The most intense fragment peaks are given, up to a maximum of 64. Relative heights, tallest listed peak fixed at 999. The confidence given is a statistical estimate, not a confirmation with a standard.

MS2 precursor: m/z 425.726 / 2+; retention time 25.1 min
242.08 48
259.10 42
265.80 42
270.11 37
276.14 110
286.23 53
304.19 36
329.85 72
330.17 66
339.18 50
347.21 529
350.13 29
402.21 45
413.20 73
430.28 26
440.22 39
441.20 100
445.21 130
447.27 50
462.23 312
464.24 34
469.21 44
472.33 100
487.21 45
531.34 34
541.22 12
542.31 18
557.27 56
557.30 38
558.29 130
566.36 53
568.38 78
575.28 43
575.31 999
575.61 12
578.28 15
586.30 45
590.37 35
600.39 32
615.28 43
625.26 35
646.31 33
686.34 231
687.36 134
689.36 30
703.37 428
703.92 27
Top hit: FQLDTAR, probability 99%
Mods: none
Chemical formula: C37H59N11O12
Calculated monoisotopic mass: 849.4345 Da
Matched intensity: 65%
Cleavages seen: 4 of 6
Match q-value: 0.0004
Measured neutral mass: 849.437 Da
Order taken from the database: T5-R7
Explained peaks: y5 at 575.31; y3 at 347.21; y6 at 703.37; y4 at 462.23; y6-NH3 at 686.34; y4-NH3 at 445.21; y5-NH3 at 558.29; b2 at 276.14; int LDT at 330.17; b2-NH3 at 259.10; y5-H2O at 557.30

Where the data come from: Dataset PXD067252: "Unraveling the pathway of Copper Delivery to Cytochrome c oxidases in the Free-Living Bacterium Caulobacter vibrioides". The origin of the sample is Caulobacter vibrioides NA1000. Sample conditions: strain: NA1000; material: whole cells. Cleaved with trypsin. What were the spectra measured on? timsTOF Pro.